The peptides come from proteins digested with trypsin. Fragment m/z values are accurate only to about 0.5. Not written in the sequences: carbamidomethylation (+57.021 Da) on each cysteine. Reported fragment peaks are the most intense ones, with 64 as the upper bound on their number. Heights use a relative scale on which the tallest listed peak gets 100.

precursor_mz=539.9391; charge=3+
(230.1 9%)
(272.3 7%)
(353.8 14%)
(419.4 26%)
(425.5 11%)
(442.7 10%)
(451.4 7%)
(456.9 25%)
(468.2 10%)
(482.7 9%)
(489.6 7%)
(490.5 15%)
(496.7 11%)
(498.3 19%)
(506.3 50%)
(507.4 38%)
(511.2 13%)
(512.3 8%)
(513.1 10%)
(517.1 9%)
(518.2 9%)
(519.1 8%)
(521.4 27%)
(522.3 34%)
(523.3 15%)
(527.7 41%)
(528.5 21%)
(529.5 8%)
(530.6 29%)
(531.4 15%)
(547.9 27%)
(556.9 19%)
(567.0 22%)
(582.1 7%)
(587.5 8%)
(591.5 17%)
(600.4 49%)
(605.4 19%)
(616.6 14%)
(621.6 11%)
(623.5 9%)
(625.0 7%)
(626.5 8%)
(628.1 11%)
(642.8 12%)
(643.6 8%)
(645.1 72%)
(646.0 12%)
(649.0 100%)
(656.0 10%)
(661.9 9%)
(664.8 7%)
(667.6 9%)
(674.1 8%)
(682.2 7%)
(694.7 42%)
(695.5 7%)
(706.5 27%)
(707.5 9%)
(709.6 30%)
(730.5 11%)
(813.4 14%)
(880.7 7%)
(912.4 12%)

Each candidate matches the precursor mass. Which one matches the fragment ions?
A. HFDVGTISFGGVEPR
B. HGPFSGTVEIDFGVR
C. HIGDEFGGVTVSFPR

Option C: HIGDEFGGVTVSFPR. The matched b and y ions number 5 for A, 7 for B and 14 for C.

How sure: 0.99
Interpreted peaks: 272.3 [y(2)]; 419.4 [y(3)]; 506.3 [y(4)]; 605.4 [y(5)]; 706.5 [y(6)]; 656.0 [y(12)(2+)]; 813.4 [b(8)]; 912.4 [b(9)]; 456.9 [b(9)(2+)]; 556.9 [b(11)(2+)]; 600.4 [b(12)(2+)]; 674.1 [b(13)(2+)]; 451.4 [y(9)-H2O(2+)]; 707.5 [y(6) isotope]